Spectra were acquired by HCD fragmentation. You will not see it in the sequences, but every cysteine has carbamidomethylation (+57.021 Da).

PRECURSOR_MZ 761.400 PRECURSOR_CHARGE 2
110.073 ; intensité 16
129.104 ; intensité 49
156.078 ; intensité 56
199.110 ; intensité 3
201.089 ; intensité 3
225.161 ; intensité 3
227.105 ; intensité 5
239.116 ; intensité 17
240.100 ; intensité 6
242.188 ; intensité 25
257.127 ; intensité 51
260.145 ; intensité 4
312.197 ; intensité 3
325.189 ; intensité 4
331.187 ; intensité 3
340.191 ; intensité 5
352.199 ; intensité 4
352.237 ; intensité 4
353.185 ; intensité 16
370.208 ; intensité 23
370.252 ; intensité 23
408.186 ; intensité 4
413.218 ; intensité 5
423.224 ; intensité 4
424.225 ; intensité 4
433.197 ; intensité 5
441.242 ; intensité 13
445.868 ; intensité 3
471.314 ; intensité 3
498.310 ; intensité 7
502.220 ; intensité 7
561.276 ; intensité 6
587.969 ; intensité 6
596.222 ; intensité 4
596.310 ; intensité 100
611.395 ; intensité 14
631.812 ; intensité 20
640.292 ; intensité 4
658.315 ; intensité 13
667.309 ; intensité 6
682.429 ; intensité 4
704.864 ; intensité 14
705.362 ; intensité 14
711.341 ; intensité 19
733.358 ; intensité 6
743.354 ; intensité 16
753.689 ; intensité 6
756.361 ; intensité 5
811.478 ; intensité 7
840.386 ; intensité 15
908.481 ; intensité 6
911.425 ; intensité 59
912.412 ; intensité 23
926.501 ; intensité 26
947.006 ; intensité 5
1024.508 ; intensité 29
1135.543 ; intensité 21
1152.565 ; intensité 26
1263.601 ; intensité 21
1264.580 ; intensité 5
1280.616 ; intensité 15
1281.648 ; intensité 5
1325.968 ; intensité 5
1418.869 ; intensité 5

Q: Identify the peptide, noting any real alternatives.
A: {"LKQQIAEDPELTH": "almost certain"}

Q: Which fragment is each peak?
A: y1 +H 156.078, y2 +T 257.127, y3 +L 370.208, y5 +PE 596.310, y6 +D 711.341, y7 +E 840.386, y8 +A 911.425, y9 +I 1024.508, y10 +Q 1152.565, y11 +Q 1280.616, y12 2+ +K 704.864, b2 +LK 242.188, b3 +Q 370.252, b4 +Q 498.310, b5 +I 611.395, b6 +A 682.429, b7 +E 811.478, b8 +D 926.501, y2-H2O 239.116, y3-H2O 352.199, y10-NH3 1135.543, y11-NH3 1263.601, y11-H2O 2+ 631.812, b2-NH3 225.161, b3-H2O 352.237, b8-H2O 908.481, internal PE-CO 199.110, internal AE 201.089, internal PE 227.105, internal PEL 340.191, internal PELT 441.242, imm. H 110.073, y12 2+ M+1 705.362

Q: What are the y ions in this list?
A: y1, y2, y3, y5, y6, y7, y8, y9, y10, y11 and y12.

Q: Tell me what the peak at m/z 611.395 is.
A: At m/z 611.395: b5, corresponding to the first 5 residues (LKQQI), charge 1+.

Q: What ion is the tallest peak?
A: Ion: y5. m/z: 596.310. Corresponds to the last 5 residues (PELTH), charge 1+.

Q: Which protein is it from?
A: Ras-related protein Rab-23 (RAB23, Q9ULC3), residues 173 to 185.